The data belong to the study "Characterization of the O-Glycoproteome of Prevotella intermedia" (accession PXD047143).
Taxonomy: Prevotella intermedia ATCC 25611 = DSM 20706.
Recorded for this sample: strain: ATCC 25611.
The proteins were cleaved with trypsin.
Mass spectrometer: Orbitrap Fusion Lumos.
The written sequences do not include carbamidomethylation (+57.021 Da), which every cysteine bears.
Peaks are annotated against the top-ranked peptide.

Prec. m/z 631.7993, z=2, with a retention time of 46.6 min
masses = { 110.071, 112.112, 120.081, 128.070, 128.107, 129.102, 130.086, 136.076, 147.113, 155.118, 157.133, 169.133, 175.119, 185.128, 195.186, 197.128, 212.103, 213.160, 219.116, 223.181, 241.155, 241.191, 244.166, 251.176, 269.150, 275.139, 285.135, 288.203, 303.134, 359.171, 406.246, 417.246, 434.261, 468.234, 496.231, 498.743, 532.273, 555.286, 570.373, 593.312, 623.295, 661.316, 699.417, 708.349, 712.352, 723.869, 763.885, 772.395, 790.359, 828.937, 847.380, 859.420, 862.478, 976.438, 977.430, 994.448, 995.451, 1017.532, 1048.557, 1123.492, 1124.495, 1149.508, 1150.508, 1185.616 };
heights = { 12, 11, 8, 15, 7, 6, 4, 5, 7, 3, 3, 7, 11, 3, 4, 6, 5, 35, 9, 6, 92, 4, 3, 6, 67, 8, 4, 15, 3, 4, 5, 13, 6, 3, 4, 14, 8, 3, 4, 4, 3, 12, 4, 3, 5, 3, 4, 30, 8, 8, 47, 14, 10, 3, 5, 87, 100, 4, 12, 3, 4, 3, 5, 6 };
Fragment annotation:
y1 175.119
y2 288.203
y3 417.246
y4 532.273
y5 661.316
y6 790.359
y7 847.380
y8 994.448
y9 1123.492
b2 269.150
y8-H2O 976.438
y8-NH3 977.430
a1 112.112
a2 241.155
imm(F) 120.081
y8 isotope 995.451
y9 isotope 1124.495
Proposed sequence: [+26.0157]-IEFGEEDELR (confidence 75%)